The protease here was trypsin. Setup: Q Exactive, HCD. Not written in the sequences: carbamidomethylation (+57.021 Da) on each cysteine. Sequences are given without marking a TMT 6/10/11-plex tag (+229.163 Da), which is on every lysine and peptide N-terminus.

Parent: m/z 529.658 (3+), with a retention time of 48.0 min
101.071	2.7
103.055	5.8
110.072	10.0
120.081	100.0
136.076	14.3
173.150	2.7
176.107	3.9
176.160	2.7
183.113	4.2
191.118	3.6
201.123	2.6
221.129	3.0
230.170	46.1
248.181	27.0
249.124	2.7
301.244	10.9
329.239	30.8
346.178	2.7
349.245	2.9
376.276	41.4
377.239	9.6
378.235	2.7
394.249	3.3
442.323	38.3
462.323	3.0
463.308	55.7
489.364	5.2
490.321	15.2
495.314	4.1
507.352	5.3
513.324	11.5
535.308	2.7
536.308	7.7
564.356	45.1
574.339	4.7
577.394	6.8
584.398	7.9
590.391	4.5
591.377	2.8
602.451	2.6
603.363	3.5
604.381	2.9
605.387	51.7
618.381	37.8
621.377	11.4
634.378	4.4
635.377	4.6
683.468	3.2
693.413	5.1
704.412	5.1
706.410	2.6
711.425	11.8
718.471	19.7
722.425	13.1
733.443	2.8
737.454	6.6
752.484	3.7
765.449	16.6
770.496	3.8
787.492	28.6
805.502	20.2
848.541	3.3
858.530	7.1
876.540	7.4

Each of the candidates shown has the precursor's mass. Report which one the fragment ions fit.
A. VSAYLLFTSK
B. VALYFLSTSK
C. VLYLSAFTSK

Answer C: VLYLSAFTSK.

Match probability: 0.99
Peaks accounted for: 376.276 = y1; 463.308 = y2; 564.356 = y3; 711.425 = y4; 329.239 = b1; 442.323 = b2; 605.387 = b3; 718.471 = b4; 805.502 = b5; 876.540 = b6; 693.413 = y4-H2O; 787.492 = b5-H2O; 858.530 = b6-H2O; 301.244 = a1; 577.394 = a3; 848.541 = a6; 183.113 = internal LS-H2O; 201.123 = internal LS; 221.129 = internal FT-CO; 249.124 = internal FT; 120.081 = Imm-F; 136.076 = Imm-Y; 230.170 = cleaved tag